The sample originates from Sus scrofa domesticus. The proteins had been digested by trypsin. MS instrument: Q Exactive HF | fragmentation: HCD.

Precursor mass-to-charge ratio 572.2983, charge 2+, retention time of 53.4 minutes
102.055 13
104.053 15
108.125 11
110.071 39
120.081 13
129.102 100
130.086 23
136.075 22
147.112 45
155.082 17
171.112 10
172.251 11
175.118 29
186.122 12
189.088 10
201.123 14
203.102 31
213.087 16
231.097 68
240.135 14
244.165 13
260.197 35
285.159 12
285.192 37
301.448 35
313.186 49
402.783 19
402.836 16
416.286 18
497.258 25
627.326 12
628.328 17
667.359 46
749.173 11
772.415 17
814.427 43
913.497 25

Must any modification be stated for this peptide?
No.

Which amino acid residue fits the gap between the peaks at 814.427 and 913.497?
The separation is 99.070, consistent with valine (V) at residue mass 99.068.

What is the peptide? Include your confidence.
TEVFGIGHQR
ID confidence: confident

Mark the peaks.
- 102.06: imm. E
- 110.07: imm. H
- 120.08: imm. F
- 175.12: y1
- 203.10: a2
- 213.09: b2-H2O
- 231.10: b2
- 497.26: y4
- 667.36: y6
- 814.43: y7
- 913.50: y8

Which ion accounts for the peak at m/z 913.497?
Ion: y8. m/z: 913.497. Corresponds to the last 8 residues (VFGIGHQR), charge 1+.

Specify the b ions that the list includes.
b2.

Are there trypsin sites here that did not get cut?
No site was missed.

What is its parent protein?
Microtubule-actin cross-linking factor 1 (A0A4X1VUN3), residues 2041 to 2050 (not unique: other genes encoding it, 61).